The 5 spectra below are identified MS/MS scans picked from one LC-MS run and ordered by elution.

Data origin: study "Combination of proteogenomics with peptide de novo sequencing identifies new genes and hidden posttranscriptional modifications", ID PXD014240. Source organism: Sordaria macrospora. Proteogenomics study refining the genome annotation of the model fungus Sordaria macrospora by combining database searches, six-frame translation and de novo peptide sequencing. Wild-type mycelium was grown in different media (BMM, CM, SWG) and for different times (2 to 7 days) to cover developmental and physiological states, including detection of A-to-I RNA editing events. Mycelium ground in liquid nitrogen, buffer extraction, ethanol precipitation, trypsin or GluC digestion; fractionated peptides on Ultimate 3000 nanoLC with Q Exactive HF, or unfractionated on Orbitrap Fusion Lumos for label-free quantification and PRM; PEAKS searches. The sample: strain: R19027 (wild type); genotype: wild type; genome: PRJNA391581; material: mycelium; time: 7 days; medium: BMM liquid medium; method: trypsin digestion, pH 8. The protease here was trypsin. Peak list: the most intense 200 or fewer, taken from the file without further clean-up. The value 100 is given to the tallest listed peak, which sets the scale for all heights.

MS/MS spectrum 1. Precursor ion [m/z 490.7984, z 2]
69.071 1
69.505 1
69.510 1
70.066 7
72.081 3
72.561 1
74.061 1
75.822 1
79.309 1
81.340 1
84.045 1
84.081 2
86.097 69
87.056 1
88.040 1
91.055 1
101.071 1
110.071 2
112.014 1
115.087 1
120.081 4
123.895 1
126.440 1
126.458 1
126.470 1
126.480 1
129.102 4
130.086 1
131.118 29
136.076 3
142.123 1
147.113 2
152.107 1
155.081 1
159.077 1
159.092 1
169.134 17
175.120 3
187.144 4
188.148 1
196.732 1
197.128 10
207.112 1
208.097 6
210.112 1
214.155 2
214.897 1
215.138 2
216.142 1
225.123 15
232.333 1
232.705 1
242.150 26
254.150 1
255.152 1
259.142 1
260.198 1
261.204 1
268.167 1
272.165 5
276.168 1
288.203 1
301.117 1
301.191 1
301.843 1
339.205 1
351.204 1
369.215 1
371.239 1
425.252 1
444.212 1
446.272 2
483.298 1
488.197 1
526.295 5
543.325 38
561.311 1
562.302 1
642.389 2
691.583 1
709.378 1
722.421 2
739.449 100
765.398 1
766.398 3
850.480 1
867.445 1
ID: QIPKPEIR, very likely
Bonds covered: 4 of 7
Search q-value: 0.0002
Taxon: Sordaria macrospora
Peak identities:
* 70.066 = Imm-P
* 84.045 = Imm-E-H2O
* 84.081 = Imm-K-NH3
* 86.097 = Imm-L/I
* 101.071 = a1
* 175.120 = y1
* 214.155 = a2
* 225.123 = b2-NH3
* 242.150 = b2
* 288.203 = y2
* 339.205 = b3
* 642.389 = y5
* 722.421 = y6-NH3
* 739.449 = y6

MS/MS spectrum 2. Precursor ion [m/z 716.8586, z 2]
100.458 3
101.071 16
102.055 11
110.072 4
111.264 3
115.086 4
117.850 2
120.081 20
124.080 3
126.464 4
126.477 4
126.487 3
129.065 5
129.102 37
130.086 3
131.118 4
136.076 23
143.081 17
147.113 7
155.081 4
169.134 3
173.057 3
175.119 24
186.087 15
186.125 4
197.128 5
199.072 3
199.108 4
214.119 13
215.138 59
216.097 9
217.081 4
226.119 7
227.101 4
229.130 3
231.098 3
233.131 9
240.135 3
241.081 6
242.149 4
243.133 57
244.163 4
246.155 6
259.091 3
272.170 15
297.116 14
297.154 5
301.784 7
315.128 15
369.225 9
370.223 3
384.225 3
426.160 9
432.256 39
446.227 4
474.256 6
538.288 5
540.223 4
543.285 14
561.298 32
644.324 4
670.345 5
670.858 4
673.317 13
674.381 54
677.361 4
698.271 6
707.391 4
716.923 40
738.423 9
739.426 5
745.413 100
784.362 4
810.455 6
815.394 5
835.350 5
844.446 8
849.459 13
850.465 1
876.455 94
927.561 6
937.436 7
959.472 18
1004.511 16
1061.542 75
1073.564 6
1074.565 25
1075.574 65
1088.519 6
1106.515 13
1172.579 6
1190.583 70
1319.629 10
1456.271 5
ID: IEEGQMALEGSIR, near certain
Bonds covered: 10 of 12
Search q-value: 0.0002
Taxon: Sordaria macrospora
Peak identities:
* 101.071 = Imm-Q
* 102.055 = Imm-E
* 175.119 = y1
* 186.087 = GQ internal
* 215.138 = a2
* 231.098 = EE-CO internal
* 241.081 = EE-H2O internal
* 243.133 = b2
* 259.091 = EE internal
* 297.116 = EGQ-H2O internal
* 315.128 = EGQ internal
* 432.256 = y4
* 540.223 = b5-NH3
* 543.285 = y5-H2O
* 561.298 = y5
* 674.381 = y6
* 745.413 = y7
* 876.455 = y8
* 1004.511 = y9
* 1061.542 = y10
* 1172.579 = y11-H2O
* 1190.583 = y11
* 1319.629 = y12

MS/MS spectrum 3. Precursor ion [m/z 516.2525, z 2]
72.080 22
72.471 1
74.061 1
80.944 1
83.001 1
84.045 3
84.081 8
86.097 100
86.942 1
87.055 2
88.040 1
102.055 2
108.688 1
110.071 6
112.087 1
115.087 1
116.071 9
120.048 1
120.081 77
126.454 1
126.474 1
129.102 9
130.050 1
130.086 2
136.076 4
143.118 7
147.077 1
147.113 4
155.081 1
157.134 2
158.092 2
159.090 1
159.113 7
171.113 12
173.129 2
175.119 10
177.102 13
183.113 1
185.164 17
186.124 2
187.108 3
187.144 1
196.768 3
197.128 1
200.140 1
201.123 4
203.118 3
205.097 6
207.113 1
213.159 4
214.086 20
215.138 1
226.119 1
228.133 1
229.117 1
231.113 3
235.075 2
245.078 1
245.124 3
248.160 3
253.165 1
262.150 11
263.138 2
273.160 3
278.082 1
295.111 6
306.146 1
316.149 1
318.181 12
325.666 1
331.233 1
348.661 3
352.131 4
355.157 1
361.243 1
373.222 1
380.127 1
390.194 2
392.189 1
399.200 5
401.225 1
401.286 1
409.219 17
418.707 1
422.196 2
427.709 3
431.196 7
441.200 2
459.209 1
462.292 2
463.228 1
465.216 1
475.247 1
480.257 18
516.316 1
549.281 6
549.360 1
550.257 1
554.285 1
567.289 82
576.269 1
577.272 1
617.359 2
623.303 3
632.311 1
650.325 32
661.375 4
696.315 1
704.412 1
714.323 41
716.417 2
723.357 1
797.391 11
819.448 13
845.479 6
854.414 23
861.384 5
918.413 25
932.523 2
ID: LGFM(ox)SAFSR, near certain
Bonds covered: 8 of 8
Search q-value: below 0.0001
Taxon: Sordaria macrospora
Peak identities:
* 86.097 = Imm-L/I
* 112.087 = Imm-R-NH3
* 120.081 = Imm-F
* 143.118 = a2
* 158.092 = y1-NH3
* 171.113 = b2
* 175.119 = y1
* 177.102 = GF-CO internal
* 205.097 = GF internal
* 235.075 = M(ox)S internal
* 245.124 = y2-NH3
* 262.150 = y2
* 295.111 = FM(ox) internal
* 306.146 = SAF internal
* 318.181 = b3
* 348.661 = y6-H2O++
* 352.131 = GFM(ox) internal
* 392.189 = y3-NH3
* 399.200 = y7-CH4SO++
* 409.219 = y3
* 422.196 = y7-H2O++
* 431.196 = y7++
* 463.228 = y4-NH3
* 465.216 = b4
* 480.257 = y4
* 549.281 = y5-H2O
* 550.257 = y5-NH3
* 567.289 = y5
* 650.325 = y6-CH4SO
* 696.315 = y6-H2O
* 714.323 = y6
* 797.391 = y7-CH4SO
* 854.414 = y8-CH4SO
* 861.384 = y7
* 918.413 = y8
Further peaks fit a co-eluting peptide: VLDELTLTK [z=2] - y1 147.113, b2 213.159, y2 248.160, y3 361.243, y4 462.292, y7 819.448, y8 932.523

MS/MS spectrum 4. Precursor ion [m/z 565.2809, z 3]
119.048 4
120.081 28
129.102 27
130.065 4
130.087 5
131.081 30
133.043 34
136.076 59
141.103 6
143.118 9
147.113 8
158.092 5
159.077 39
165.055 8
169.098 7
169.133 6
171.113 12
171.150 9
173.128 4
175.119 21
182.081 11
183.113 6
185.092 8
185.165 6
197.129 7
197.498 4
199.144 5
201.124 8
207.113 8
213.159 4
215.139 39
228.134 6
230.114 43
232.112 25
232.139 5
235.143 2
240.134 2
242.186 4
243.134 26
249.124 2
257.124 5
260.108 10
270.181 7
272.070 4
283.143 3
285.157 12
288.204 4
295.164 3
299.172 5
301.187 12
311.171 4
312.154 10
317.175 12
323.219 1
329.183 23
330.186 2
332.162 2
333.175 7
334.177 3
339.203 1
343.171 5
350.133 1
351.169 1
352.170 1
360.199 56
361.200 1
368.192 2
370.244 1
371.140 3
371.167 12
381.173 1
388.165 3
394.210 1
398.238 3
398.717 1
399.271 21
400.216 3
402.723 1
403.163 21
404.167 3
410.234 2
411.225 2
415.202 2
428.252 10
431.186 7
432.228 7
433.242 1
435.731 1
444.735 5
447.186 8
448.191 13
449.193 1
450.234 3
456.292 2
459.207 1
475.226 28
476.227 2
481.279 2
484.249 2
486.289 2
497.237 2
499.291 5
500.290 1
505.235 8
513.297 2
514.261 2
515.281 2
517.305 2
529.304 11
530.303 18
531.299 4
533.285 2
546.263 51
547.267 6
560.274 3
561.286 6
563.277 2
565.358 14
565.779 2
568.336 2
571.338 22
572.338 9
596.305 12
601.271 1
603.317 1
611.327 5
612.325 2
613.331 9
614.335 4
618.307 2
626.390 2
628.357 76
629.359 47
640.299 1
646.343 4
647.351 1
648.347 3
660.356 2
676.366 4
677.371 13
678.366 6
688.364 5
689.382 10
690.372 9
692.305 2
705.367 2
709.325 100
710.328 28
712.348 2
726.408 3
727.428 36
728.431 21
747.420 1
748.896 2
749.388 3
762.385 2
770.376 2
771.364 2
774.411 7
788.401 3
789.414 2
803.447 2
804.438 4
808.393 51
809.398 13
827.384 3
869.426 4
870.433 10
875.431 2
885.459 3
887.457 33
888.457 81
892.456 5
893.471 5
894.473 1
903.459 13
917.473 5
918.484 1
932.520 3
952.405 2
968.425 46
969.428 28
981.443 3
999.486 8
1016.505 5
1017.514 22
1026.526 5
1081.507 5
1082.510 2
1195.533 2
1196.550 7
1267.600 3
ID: SAAVVANIC(cam)VYADQGR, near certain
Bonds covered: 14 of 15
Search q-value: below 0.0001
Taxon: Sordaria macrospora
Peak identities:
* 131.081 = a2
* 133.043 = Imm-C(cam)
* 136.076 = Imm-Y
* 158.092 = y1-NH3
* 159.077 = b2
* 175.119 = y1
* 230.114 = b3
* 232.139 = y2
* 270.181 = AVV internal
* 285.157 = VAN internal
* 299.172 = ANI internal
* 301.187 = a4
* 311.171 = b4-H2O
* 329.183 = b4
* 330.186 = b4 isotope
* 334.177 = VYA internal
* 343.171 = y3-NH3
* 350.133 = YAD internal
* 360.199 = y3
* 361.200 = y3 isotope
* 388.165 = NIC(cam) internal
* 398.238 = VANI internal
* 428.252 = b5
* 475.226 = y4
* 476.227 = y4 isotope
* 481.279 = b6-H2O
* 499.291 = b6
* 500.290 = b6 isotope
* 546.263 = y5
* 547.267 = y5 isotope
* 596.305 = b7-NH3
* 613.331 = b7
* 614.335 = b7 isotope
* 692.305 = y6-NH3
* 709.325 = y6
* 710.328 = y6 isotope
* 726.408 = b8
* 808.393 = y7
* 809.398 = y7 isotope
* 869.426 = b9-NH3
* 968.425 = y8
* 969.428 = y8 isotope
* 1081.507 = y9
* 1082.510 = y9 isotope

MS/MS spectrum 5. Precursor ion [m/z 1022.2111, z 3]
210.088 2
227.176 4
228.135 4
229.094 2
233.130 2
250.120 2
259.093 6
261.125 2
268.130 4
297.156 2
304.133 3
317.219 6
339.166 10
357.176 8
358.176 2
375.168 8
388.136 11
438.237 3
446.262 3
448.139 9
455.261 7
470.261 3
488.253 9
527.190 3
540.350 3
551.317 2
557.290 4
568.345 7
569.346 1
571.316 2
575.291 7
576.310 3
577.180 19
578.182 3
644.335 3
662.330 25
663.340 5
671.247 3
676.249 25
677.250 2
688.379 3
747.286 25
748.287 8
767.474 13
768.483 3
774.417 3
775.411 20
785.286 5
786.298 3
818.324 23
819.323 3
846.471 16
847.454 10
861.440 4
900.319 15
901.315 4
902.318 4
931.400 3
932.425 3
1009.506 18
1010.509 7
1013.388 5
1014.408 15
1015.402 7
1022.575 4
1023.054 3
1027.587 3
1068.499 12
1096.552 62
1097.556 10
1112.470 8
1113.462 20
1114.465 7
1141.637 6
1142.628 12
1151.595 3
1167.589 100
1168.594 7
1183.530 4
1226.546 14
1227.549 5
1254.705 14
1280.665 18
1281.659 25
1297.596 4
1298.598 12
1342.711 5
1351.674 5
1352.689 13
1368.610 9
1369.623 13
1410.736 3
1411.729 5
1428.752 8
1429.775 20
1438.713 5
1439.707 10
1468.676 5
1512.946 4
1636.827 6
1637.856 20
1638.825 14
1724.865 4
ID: LLNNLKAPYNISSPTSAIASYALSEEGLK, near certain
Bonds covered: 18 of 28
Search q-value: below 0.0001
Taxon: Sordaria macrospora
Peak identities:
* 227.176 = b2
* 228.135 = LN internal
* 229.094 = NN internal
* 233.130 = PY-CO internal
* 259.093 = EE internal
* 261.125 = PY internal
* 317.219 = y3
* 357.176 = PTSA internal
* 358.176 = PTSA internal isotope
* 375.168 = PYN internal
* 438.237 = b4-NH3
* 446.262 = y4
* 455.261 = b4
* 470.261 = PTSAI internal
* 540.350 = a5
* 551.317 = b5-NH3
* 557.290 = y5-H2O
* 568.345 = b5
* 569.346 = b5 isotope
* 571.316 = b10++
* 575.291 = y11-H2O++
* 644.335 = y6-H2O
* 662.330 = y6
* 767.474 = b7
* 768.483 = b7 isotope
* 775.411 = y7
* 846.471 = y8
* 1009.506 = y9
* 1010.509 = y9 isotope
* 1027.587 = b9
* 1096.552 = y10
* 1097.556 = y10 isotope
* 1141.637 = b10
* 1167.589 = y11
* 1168.594 = y11 isotope
* 1254.705 = b11
* 1280.665 = y12
* 1281.659 = y12 isotope
* 1410.736 = y27-H2O++
* 1411.729 = b13-NH3
* 1438.713 = y14
* 1636.827 = y16